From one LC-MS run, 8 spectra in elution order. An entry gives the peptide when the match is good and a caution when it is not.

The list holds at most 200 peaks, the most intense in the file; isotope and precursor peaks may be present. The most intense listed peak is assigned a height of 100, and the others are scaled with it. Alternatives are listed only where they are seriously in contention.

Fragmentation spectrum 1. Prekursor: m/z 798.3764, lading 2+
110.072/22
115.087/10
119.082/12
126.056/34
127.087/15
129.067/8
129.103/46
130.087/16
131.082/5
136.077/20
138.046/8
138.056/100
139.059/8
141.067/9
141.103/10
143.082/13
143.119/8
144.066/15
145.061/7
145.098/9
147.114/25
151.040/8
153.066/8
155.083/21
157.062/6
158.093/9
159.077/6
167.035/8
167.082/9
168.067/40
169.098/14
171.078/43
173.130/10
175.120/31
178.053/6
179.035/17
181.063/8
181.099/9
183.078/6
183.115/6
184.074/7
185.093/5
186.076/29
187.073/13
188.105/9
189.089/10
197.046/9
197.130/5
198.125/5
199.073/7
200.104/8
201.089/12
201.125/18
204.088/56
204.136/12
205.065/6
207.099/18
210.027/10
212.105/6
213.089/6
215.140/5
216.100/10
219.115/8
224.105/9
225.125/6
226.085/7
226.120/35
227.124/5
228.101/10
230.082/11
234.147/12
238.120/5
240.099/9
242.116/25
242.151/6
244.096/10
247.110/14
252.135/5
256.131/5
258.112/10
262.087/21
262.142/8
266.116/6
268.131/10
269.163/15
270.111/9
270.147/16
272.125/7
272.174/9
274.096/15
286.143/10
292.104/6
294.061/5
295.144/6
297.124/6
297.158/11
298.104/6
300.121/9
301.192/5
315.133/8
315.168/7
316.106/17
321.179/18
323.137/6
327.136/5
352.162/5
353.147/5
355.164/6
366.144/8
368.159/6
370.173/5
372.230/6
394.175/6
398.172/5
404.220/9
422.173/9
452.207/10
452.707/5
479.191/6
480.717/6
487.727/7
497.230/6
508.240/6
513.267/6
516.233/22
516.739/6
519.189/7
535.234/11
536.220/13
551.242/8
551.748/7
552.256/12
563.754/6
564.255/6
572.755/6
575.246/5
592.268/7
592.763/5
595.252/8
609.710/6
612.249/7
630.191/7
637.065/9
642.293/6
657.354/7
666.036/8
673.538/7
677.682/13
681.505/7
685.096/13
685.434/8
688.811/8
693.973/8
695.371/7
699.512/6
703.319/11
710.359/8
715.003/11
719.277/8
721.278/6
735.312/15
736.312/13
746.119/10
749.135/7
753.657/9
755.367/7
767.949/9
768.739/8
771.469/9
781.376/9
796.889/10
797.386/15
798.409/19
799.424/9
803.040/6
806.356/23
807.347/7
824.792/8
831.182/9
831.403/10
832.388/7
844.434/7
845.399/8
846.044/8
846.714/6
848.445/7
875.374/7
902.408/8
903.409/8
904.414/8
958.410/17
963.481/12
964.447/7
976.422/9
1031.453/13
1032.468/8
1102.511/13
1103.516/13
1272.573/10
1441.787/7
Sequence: AGPAPDH(cam)QAEASTVTS [doubtful]; AGPAPD(cam)HQAEASTVTS [doubtful]
Same sequence; the site is what is uncertain.
Annotated peaks for the leading candidate: 110.072 immonium H, 129.067 b2, 189.089 y2-H2O, 198.125 a3, 207.099 y2, 226.120 b3, 227.124 b3 isotope, 269.163 a4, 297.158 b4, 516.233 b10++, 516.739 b10++ isotope, 592.763 y11-H2O++, 703.319 b7, 902.408 b9, 903.409 b9 isotope, 904.414 b9 2nd isotope, 1031.453 b10, 1272.573 b13-H2O

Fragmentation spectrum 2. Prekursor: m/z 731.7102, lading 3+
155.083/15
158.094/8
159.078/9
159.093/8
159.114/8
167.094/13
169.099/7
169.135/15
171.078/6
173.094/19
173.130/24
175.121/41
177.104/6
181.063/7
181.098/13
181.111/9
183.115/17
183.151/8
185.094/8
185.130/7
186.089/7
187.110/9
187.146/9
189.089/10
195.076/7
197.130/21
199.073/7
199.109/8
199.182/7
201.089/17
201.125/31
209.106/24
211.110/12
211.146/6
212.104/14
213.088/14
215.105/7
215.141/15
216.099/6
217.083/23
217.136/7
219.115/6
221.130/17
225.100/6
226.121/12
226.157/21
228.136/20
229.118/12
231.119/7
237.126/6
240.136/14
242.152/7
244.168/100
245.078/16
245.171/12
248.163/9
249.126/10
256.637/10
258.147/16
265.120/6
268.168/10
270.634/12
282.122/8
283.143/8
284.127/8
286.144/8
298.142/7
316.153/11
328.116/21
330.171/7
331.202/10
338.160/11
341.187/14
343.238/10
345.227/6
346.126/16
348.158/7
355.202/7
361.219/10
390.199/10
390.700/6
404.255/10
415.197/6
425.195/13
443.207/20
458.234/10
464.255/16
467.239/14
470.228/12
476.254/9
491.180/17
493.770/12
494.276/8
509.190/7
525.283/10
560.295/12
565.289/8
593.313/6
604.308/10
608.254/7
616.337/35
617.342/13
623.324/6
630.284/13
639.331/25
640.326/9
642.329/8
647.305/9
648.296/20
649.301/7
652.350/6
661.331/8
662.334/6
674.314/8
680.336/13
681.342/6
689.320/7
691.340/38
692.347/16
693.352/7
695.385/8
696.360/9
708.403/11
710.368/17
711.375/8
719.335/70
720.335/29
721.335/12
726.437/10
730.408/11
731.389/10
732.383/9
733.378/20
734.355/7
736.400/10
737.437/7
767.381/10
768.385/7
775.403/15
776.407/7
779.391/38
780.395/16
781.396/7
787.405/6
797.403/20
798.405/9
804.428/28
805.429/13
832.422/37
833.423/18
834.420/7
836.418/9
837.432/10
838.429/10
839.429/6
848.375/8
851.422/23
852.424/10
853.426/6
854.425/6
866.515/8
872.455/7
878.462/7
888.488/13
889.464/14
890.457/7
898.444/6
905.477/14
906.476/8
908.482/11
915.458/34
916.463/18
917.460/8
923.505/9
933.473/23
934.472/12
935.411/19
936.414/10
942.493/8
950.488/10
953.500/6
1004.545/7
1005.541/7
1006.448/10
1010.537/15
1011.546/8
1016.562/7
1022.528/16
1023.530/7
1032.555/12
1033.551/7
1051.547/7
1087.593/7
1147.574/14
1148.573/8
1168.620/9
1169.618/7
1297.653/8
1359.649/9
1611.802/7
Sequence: HAFSPVASVESASGEVLH(cam)SPK [fairly confident]
Share of listed intensity explained: 22% | Residues whose order the peaks leave open: H1-A2, F3-S4, E10-A12, G14-E15, V16-L17, P20-K21
Annotated peaks: 181.111 a2, 209.106 b2, 216.099 int(ASG), 226.157 y2-H2O, 240.136 int(VAS-H2O), 244.168 y2, 245.171 y2 isotope, 258.147 int(VAS), 268.168 int(PVA), 270.634 b5++, 286.144 int(GEV), 298.142 int(SVE-H2O), 316.153 int(SVE), 331.202 y3, 355.202 int(SPVA), 390.199 b8-H2O++, 390.700 b8-H2O++ isotope, 425.195 b4-H2O, 443.207 b4, 494.276 int(VLH(cam)S), 525.283 y4, 639.331 b6, 640.326 y12-H2O++, 710.368 b7, 711.375 b7 isotope, 733.378 y14-H2O++, 737.437 y6, 779.391 b8-H2O, 780.395 b8-H2O isotope, 781.396 b8-H2O 2nd isotope, 797.403 b8, 798.405 b8 isotope, 878.462 b9-H2O, 923.505 y8, 1010.537 y9, 1011.546 y9 isotope, 1297.653 y12

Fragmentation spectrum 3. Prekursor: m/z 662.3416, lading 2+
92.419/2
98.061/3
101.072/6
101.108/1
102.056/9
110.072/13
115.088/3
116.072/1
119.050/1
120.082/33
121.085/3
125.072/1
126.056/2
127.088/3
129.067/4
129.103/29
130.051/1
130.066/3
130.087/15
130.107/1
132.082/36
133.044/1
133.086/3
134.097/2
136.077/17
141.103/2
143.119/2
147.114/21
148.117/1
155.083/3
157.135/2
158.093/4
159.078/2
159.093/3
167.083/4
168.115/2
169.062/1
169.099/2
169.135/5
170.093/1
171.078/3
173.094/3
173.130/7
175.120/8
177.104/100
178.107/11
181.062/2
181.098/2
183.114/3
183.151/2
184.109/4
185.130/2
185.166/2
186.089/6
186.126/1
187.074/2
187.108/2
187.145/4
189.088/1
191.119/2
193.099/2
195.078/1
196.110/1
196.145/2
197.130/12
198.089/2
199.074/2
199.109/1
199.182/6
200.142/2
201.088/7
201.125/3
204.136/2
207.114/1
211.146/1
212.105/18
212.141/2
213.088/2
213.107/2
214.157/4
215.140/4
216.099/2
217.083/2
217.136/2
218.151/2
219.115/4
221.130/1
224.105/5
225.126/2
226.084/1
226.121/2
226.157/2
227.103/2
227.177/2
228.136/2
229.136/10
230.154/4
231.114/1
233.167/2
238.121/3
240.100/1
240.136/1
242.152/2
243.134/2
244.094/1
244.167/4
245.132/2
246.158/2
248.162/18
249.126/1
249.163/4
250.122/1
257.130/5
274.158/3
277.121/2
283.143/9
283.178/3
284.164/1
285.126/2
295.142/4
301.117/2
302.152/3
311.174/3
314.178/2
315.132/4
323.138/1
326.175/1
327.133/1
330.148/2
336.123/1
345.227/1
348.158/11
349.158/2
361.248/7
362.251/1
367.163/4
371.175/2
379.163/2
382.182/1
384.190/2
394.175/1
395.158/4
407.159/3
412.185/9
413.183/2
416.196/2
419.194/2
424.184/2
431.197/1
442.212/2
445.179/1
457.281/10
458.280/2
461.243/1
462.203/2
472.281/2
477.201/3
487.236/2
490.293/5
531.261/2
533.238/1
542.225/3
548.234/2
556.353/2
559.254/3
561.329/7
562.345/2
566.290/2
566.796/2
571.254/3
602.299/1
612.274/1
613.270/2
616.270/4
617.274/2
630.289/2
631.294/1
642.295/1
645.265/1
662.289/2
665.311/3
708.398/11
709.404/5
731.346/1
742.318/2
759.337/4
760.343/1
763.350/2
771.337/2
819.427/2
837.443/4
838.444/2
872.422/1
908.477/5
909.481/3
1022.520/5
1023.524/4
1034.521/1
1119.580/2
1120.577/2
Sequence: (cam)-FPNAEFAEITK [fairly confident]
Share of listed intensity explained: 46% | Residues whose order the peaks leave open: none
Annotated peaks: 101.108 immonium K, 102.056 immonium E, 120.082 immonium F, 121.085 immonium F isotope, 129.103 y1-H2O, 130.087 y1-NH3, 147.114 y1, 148.117 y1 isotope, 177.104 a1, 178.107 a1 isotope, 230.154 y2-H2O, 248.162 y2, 249.163 y2 isotope, 274.158 a2, 283.143 int(PNA), 302.152 b2, 315.132 int(NAE), 330.148 int(AEF-H2O), 348.158 int(AEF), 349.158 int(AEF) isotope, 361.248 y3, 362.251 y3 isotope, 412.185 int(PNAE), 416.196 b3, 419.194 int(AEFA), 461.243 int(FAEI), 462.203 int(NAEF), 472.281 y4-H2O, 477.201 int(EFAE), 487.236 b4, 490.293 y4, 559.254 int(PNAEF), 561.329 y5, 616.270 b5, 617.274 b5 isotope, 630.289 int(PNAEFA), 631.294 int(PNAEFA) isotope, 708.398 y6, 709.404 y6 isotope, 763.350 b6, 819.427 y7-H2O, 837.443 y7, 838.444 y7 isotope, 908.477 y8, 909.481 y8 isotope, 1022.520 y9, 1023.524 y9 isotope, 1119.580 y10, 1120.577 y10 isotope

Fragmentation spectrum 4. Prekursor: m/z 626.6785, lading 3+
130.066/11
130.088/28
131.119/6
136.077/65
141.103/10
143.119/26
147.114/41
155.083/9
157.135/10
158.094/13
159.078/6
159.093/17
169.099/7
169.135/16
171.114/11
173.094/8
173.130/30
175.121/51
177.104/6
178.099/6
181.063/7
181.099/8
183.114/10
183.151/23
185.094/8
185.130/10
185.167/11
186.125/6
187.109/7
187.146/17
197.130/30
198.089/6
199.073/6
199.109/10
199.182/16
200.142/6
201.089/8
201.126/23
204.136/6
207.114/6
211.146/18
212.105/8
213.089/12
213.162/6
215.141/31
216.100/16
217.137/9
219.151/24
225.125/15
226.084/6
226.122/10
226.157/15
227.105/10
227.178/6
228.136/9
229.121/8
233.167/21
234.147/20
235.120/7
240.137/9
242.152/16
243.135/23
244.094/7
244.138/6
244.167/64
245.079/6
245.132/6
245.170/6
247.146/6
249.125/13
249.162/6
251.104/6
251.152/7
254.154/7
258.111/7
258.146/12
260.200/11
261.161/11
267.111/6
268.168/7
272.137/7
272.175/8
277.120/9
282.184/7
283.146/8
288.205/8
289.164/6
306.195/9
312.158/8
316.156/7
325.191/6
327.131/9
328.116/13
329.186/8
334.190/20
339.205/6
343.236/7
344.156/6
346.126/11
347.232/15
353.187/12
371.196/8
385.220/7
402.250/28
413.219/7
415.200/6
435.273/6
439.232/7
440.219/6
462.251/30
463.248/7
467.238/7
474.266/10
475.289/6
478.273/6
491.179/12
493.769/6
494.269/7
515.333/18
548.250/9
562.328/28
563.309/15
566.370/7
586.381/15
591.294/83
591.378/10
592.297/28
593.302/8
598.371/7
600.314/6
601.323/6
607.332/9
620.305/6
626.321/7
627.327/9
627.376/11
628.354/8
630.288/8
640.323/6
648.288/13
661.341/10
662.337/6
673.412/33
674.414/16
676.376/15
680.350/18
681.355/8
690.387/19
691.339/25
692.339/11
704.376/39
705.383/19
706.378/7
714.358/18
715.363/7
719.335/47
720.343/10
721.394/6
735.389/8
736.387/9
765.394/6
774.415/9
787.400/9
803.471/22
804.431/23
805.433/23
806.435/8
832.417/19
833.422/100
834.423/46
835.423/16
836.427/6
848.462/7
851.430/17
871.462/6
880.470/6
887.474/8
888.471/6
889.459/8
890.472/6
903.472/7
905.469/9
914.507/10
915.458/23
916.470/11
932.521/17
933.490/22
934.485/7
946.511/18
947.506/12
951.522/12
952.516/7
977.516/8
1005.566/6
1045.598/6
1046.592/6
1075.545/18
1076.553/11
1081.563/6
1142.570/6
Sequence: unassigned

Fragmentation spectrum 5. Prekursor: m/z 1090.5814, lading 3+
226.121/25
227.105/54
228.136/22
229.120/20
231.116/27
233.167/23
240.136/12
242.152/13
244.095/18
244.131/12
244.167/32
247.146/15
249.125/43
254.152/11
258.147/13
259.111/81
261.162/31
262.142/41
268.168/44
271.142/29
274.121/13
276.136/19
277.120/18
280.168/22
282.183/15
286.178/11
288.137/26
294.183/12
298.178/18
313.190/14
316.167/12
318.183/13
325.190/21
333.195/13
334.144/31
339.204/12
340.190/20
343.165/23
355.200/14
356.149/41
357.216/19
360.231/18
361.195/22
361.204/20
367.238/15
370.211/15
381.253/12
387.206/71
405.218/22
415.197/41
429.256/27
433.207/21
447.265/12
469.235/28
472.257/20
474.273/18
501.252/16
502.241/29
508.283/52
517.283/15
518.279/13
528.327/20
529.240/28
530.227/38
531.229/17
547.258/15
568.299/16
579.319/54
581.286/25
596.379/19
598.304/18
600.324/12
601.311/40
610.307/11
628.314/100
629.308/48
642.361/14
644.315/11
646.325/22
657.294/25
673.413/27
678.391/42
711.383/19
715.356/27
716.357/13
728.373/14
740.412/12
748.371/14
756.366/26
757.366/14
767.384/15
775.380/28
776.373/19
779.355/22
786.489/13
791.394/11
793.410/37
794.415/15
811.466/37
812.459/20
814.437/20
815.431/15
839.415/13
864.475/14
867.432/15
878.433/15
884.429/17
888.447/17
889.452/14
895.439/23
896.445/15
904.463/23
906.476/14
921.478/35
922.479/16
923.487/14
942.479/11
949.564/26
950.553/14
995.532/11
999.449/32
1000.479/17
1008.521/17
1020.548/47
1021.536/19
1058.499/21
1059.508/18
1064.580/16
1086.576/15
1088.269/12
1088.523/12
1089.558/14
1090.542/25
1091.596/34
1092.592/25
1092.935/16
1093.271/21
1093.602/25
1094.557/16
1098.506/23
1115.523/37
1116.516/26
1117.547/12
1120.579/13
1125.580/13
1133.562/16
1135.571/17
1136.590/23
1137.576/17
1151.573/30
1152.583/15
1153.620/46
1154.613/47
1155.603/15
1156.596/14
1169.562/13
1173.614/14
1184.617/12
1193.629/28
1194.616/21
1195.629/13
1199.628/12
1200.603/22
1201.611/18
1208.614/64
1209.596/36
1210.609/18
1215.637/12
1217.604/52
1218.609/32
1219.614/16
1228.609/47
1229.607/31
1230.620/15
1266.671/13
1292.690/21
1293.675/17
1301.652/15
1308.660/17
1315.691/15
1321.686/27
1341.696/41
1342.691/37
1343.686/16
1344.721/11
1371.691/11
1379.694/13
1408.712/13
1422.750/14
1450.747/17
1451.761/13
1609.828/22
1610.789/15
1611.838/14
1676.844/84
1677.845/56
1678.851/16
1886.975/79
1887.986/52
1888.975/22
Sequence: DILSSHNQYGILPLSWNIPELVNM(ox)GQWK via the M+1 peak [leaning]; DILSSHNQYGILPLSWN(deam)IPELVNM(ox)GQWK [doubtful]
The extra dalton could be deamidation or an isotope peak.
Annotated peaks for the leading candidate: 229.120 b2, 316.167 y2-NH3, 333.195 y2, 501.252 y4-NH3, 518.279 y4, 601.311 y5-CH4SO, 715.356 y6-CH4SO, 716.357 y6-CH4SO isotope, 767.384 b7, 779.355 y6, 878.433 y7, 895.439 b8, 896.445 b8 isotope, 904.463 b16-NH3++, 1058.499 b9, 1059.508 b9 isotope, 1098.506 b10-NH3, 1115.523 b10, 1116.516 b10 isotope, 1200.603 a11, 1201.611 a11 isotope, 1217.604 y10, 1218.609 y10 isotope, 1219.614 y10 2nd isotope, 1228.609 b11, 1229.607 b11 isotope, 1230.620 b11 2nd isotope, 1293.675 b23-H2O++, 1308.660 y22++, 1341.696 b12, 1342.691 b12 isotope, 1343.686 b12 2nd isotope

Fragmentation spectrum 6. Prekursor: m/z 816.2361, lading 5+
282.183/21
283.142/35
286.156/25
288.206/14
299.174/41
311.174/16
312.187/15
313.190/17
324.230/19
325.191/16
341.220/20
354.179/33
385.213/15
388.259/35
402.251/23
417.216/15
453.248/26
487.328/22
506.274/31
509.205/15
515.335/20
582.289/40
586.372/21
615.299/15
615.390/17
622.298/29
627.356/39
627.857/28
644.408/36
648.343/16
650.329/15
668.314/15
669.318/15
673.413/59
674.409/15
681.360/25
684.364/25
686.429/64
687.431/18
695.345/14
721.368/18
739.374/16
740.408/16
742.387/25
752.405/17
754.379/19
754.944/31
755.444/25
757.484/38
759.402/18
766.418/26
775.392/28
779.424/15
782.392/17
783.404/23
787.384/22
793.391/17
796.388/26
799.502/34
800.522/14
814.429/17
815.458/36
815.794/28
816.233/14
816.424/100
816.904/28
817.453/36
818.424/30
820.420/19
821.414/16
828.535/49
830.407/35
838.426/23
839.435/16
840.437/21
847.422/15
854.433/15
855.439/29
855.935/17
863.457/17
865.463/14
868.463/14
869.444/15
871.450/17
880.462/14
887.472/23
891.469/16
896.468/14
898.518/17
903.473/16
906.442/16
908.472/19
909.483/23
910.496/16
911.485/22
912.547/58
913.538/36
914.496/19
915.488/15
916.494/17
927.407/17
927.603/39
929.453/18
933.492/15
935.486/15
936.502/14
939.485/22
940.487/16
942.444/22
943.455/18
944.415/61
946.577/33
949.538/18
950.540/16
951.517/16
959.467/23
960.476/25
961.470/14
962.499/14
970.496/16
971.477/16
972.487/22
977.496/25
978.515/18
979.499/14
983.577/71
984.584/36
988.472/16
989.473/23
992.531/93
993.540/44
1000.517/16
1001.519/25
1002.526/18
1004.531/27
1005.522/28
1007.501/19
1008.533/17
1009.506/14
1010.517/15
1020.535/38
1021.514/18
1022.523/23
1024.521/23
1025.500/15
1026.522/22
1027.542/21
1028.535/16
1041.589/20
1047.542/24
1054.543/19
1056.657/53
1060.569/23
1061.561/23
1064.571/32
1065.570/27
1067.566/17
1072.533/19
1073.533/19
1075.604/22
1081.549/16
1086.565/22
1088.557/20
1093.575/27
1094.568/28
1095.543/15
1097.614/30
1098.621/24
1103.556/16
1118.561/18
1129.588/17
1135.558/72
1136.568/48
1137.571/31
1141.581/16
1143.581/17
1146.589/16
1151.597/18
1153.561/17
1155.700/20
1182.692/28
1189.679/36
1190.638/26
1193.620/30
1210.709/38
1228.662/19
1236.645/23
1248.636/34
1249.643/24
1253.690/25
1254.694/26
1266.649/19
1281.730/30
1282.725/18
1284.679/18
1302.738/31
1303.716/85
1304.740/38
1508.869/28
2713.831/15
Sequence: WVTAKEEDLNSFSIEDLKDLSSHQLNEFLAQVLQK via the M+2 peak [leaning]
Annotated peaks: 286.156 b2, 388.259 y3, 487.328 y4, 615.390 y5, 686.429 y6, 687.431 y6 isotope, 799.502 y7, 871.450 y15++, 946.577 y8, 959.467 b8, 960.476 b8 isotope, 989.473 b17++, 1054.543 b9-H2O, 1072.533 b9, 1073.533 b9 isotope, 1075.604 y9, 1097.614 y19-NH3++, 1189.679 y10, 1284.679 y22++, 1302.738 y11

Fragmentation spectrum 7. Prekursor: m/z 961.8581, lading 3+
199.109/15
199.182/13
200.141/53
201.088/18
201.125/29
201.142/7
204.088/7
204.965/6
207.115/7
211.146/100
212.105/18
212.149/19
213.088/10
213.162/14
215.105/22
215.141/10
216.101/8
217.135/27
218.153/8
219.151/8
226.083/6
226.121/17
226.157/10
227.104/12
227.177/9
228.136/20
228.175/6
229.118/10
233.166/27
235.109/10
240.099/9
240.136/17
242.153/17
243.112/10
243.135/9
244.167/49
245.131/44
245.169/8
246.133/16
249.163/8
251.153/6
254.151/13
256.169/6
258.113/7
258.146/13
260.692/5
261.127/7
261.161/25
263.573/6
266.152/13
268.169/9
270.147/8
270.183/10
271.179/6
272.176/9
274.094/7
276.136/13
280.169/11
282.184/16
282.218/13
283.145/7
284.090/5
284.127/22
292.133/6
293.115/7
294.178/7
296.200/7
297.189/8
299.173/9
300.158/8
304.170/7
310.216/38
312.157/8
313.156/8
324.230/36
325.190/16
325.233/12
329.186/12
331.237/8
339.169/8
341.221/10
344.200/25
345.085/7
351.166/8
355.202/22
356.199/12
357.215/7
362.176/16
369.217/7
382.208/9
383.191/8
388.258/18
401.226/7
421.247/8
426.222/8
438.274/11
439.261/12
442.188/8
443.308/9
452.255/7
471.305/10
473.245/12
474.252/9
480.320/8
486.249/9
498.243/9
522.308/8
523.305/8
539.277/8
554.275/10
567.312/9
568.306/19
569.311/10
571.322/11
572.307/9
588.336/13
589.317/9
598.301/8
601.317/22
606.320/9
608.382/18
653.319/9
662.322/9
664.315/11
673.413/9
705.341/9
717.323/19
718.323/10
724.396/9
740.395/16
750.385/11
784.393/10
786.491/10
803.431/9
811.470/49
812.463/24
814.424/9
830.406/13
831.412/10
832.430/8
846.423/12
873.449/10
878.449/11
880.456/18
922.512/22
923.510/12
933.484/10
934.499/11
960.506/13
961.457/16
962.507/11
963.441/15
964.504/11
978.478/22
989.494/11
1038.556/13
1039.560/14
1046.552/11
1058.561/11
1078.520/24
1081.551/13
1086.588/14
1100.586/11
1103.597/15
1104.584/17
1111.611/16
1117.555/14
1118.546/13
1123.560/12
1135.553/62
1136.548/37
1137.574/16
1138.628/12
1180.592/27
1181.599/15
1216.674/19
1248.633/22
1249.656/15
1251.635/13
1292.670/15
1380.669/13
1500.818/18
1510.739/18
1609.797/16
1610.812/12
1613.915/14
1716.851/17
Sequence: NIPLLFLQNITGFMVGKDYEAEGIAK via the M+2 peak [leaning]; NIPLLFLQN(deam)ITGFMVGKDYEAEGIAK via the M+1 peak [doubtful]
The extra dalton could be deamidation or an isotope peak.
Annotated peaks for the leading candidate: 200.141 a2, 201.125 y2-NH3, 201.142 a2 isotope, 218.153 y2, 228.136 b2, 325.190 b3, 331.237 y3, 388.258 y4, 421.247 b4-NH3, 438.274 b4, 498.243 y9++, 588.336 y6, 880.456 y8, 1123.560 y10, 1180.592 y11, 1181.599 y11 isotope

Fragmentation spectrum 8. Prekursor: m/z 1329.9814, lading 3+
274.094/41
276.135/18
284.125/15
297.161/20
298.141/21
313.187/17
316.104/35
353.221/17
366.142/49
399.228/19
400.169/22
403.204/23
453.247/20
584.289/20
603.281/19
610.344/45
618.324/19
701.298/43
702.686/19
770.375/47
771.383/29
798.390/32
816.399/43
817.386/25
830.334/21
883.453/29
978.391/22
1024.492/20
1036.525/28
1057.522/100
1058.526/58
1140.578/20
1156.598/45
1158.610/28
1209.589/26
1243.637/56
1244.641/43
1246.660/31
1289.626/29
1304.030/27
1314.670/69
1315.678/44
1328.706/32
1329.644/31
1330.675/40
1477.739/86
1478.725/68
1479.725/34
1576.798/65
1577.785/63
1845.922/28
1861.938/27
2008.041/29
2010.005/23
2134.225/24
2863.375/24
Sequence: EKADVLC(cam)PGGC(cam)SLEEFSVFGN(deam)IVYASVSSIC(cam)GAAVHR via the M+1 peak [tentative]; EKADVLC(cam)PGGC(cam)SLEEFSVFGNIVYASVSSIC(cam)GAAVHR via the M+2 peak [doubtful]
The extra dalton could be deamidation or an isotope peak.
Annotated peaks for the leading candidate: 297.161 y6-NH3++, 399.228 int(ADVL), 610.344 y6, 770.375 y7, 771.383 y7 isotope, 798.390 b7-H2O, 816.399 b7, 883.453 y8, 1057.522 y10, 1058.526 y10 isotope, 1156.598 y11, 1243.637 y12, 1244.641 y12 isotope, 1314.670 y13, 1315.678 y13 isotope, 1329.644 prec+++, 1477.739 y14, 1576.798 y15, 1861.938 y18

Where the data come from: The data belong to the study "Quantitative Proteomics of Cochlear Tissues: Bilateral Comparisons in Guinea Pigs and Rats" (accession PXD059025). Organisms in this study: Rattus norvegicus and Cavia porcellus. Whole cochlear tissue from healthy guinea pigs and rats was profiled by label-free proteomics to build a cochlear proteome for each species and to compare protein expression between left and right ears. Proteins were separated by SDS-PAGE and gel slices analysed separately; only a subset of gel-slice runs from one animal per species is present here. Experimental condition: run type: fraction series; material: cochlea (whole tissue); health: healthy; extract: SDS-PAGE in-gel trypsin digest; fraction: gel slice 4. The peptides result from digestion with trypsin. Fragmentation was carried out by HCD, with Q Exactive as the instrument.